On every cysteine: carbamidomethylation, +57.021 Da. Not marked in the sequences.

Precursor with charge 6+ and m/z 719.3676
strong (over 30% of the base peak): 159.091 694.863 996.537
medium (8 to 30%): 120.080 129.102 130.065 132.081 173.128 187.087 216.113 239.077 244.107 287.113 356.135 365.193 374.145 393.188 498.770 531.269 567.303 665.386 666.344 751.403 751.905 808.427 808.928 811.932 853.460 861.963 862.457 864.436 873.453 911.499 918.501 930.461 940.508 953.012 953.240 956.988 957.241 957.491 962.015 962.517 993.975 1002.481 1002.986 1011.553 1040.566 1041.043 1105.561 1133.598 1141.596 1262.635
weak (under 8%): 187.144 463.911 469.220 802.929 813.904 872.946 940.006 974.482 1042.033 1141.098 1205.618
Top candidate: (+43.01)-GWSITCLRPAPPLRPQSFTVGSDENIGPTHPYAPHQRK (confidence 0.40); or something else (confidence 0.60)
Precursor neutral mass: 4310.162 Da
Ion assignments: 120.080 Imm-F, 129.102 y1-H2O, 159.091 Imm-W, 287.113 b2, 356.135 b3-H2O, 374.145 b3, 393.188 int(GPTH), 469.220 b4-H2O, 498.770 y8(2+), 531.269 int(TCLR), 567.303 y9(2+), 665.386 y5, 666.344 y11(2+), 694.863 y12(2+), 751.403 y13(2+), 751.905 y13(2+) 13C, 808.427 y14(2+), 808.928 y14(2+) 13C, 864.436 y15-NH3(2+), 872.946 y15(2+), 873.453 y15(2+) 13C, 930.461 y16(2+), 993.975 y18-NH3(2+), 996.537 y8, 1002.481 y18(2+), 1002.986 y18(2+) 13C, 1133.598 y9

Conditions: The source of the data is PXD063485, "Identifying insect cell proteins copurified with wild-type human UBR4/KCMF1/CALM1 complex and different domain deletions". The biological source of the sample is Trichoplusia ni. Experimental condition: strain: High Five cells; material: purified recombinant human UBR4/KCMF1/CALM1 complex with copurified insect proteins; extract: HisTrap affinity and size-exclusion purification. Digestion of the proteins employed trypsin. The instrument in this experiment was Orbitrap Exploris 480; ions were fragmented by HCD.